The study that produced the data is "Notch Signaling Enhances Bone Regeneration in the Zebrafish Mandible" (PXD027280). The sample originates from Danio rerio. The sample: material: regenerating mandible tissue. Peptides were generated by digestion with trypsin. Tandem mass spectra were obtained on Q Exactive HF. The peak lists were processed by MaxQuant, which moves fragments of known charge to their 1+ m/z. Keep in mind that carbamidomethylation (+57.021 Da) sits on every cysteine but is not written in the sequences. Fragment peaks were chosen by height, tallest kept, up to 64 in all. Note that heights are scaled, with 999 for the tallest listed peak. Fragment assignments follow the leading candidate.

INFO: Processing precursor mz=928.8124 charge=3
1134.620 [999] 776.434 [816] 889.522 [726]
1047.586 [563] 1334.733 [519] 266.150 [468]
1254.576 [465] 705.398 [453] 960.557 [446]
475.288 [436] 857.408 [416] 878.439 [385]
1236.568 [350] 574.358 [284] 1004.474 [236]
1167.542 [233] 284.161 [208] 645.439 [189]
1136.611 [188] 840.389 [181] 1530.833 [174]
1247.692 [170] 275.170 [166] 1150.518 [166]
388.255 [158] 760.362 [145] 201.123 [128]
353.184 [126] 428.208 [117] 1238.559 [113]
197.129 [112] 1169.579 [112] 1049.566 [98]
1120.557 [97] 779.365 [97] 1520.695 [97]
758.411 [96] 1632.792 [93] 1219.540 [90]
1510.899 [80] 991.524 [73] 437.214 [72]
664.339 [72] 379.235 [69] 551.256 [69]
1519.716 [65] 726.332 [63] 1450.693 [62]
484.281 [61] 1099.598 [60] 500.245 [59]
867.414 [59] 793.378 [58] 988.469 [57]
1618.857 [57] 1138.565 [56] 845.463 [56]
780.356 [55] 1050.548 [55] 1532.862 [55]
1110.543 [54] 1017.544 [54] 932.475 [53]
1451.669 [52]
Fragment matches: y3 +GAK at 275.170; y4 +L at 388.255; y5 +S at 475.288; y6 +V at 574.358; y7 +M at 705.398; y8 +A at 776.434; y9 +L at 889.522; y10 +A at 960.557; y11 +S at 1047.586; y12 +S at 1134.620; y13 +I at 1247.692; y14 +S at 1334.733; b2 +IS at 201.123; b6 at 500.245; b10 at 857.408; b11 +F at 1004.474; b12 +Y at 1167.542; b13 +S at 1254.576; b15 +PV at 1450.693; y8-H2O at 758.411; b10-NH3 at 840.389; b12-NH3 at 1150.518; b13-H2O at 1236.568; b16-H2O at 1519.716; b16-NH3 at 1520.695; b17-H2O at 1632.792; internal PV at 197.129; internal SPV-H2O at 266.150; internal SPV at 284.161
Top hit: ISGGNASGNVFYSPVSISSALAMVSLGAK
Confidence: 0.99
Modifications: none
Molecular formula: C122H198N32O40S
Theoretical neutral mass: 2783.4164 Da
Precursor error: -0.4 ppm
Matched intensity: 74%
Bonds covered: 18 of 28
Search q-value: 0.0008
Observed mass: 2783.415 Da